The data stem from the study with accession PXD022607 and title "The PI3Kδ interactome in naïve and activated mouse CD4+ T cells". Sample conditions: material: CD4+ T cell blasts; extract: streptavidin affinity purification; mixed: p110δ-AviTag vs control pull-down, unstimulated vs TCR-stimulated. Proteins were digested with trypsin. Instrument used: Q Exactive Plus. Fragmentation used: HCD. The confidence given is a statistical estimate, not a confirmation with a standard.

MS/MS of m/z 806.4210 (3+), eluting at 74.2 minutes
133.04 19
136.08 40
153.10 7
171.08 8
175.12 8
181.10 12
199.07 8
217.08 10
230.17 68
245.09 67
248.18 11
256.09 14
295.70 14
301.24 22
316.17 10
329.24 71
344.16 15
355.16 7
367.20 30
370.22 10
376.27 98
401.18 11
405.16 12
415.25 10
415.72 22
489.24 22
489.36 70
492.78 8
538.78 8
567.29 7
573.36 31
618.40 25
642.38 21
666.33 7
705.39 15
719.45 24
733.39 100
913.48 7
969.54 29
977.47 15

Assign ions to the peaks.
376.27 (y1); 489.36 (y2); 618.40 (y3); 719.45 (y4); 969.54 (y6); 329.24 (b1); 573.36 (b3); 733.39 (b4); 977.47 (b6); 913.48 (b6-CH4SO); 301.24 (a1); 705.39 (a4); 199.07 (int SE-H2O); 217.08 (int SE); 245.09 (int PM(+15.99)); 344.16 (int PM(+15.99)V); 401.18 (int PM(+15.99)VG); 405.16 (int PFC(+57.02)); 133.04 (immonium C(cam)); 136.08 (immonium Y); 230.17 (tag ion)

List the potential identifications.
(+229.16)-VPFC(+57.02)PM(+15.99)VGSEVYSTEIK(+229.16)
P(correct): 0.99

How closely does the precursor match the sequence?
With a calculated m/z of 806.4214, the error comes to -0.5 ppm.

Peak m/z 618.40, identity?
The ion at m/z 618.40 is y3, corresponding to the last 3 residues (EIK), charge 1+.

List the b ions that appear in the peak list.
b1, b3, b4 and b6.

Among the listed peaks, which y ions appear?
y1, y2, y3, y4 and y6.